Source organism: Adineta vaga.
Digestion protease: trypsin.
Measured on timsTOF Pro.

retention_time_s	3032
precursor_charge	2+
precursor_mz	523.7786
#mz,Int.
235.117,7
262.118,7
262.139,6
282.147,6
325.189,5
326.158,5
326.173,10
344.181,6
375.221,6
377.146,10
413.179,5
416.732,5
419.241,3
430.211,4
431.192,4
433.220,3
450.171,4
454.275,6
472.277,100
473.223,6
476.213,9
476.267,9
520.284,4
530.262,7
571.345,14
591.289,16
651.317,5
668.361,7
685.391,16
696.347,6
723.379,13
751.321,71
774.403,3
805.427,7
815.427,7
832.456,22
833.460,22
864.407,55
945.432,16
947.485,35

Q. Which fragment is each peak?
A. 262.139 is y2 | 375.221 is y3 | 472.277 is y4 | 571.345 is y5 | 685.391 is y6 | 832.456 is y7 | 416.732 is y7²⁺ | 947.485 is y8 | 476.213 is b4 | 668.361 is y6-NH3 | 815.427 is y7-NH3 | 262.118 is int. FN | 326.173 is int. PLD | 377.146 is int. DFN | 833.460 is y7 M+1

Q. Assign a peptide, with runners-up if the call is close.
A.
1) VDFNVPLDK, secure

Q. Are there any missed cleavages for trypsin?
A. Zero.

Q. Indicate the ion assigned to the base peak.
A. The annotation at m/z 472.277 is y4, which stands for the last 4 residues (PLDK), charge 1+.